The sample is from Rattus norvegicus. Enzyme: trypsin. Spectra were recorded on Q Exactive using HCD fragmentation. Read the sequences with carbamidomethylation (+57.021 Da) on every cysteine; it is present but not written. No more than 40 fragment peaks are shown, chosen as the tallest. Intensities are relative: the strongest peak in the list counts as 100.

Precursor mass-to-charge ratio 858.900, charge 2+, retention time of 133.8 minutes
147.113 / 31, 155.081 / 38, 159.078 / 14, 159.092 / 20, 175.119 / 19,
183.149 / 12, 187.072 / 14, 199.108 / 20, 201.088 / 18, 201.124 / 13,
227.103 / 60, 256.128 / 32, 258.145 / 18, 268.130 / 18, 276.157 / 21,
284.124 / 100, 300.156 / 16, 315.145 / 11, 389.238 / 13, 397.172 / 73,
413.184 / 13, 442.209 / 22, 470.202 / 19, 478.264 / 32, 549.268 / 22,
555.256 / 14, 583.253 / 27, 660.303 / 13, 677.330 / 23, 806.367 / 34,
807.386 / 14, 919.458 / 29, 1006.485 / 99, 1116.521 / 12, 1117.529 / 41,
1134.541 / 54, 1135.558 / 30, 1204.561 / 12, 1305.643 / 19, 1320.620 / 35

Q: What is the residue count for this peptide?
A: Peptide length = 14 residues.

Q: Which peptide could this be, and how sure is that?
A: {"(+42.01)-AGPEWQSLEQCLEK": "very high, 99%"}

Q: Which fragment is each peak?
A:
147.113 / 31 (y1), 155.081 / 38 (int(GP)), 159.078 / 14 (?), 159.092 / 20 (imm W), 175.119 / 19 (?),
183.149 / 12 (?), 187.072 / 14 (?), 199.108 / 20 (int(PE-CO)), 201.088 / 18 (?), 201.124 / 13 (int(SL)),
227.103 / 60 (int(PE)), 256.128 / 32 (?), 258.145 / 18 (y2-H2O), 268.130 / 18 (b3), 276.157 / 21 (y2),
284.124 / 100 (int(GPE)), 300.156 / 16 (?), 315.145 / 11 (int(WQ)), 389.238 / 13 (y3), 397.172 / 73 (b4),
413.184 / 13 (int(PEW)), 442.209 / 22 (?), 470.202 / 19 (int(GPEW)), 478.264 / 32 (?), 549.268 / 22 (y4),
555.256 / 14 (a5), 583.253 / 27 (b5), 660.303 / 13 (y5-NH3), 677.330 / 23 (y5), 806.367 / 34 (y6),
807.386 / 14 (?), 919.458 / 29 (y7), 1006.485 / 99 (y8), 1116.521 / 12 (y9-H2O), 1117.529 / 41 (y9-NH3),
1134.541 / 54 (y9), 1135.558 / 30 (?), 1204.561 / 12 (?), 1305.643 / 19 (?), 1320.620 / 35 (y10)

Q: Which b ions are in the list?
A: b3, b4 and b5.

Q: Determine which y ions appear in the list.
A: y1, y2, y3, y4, y5, y6, y7, y8, y9 and y10.

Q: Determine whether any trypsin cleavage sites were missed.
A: No missed cleavages.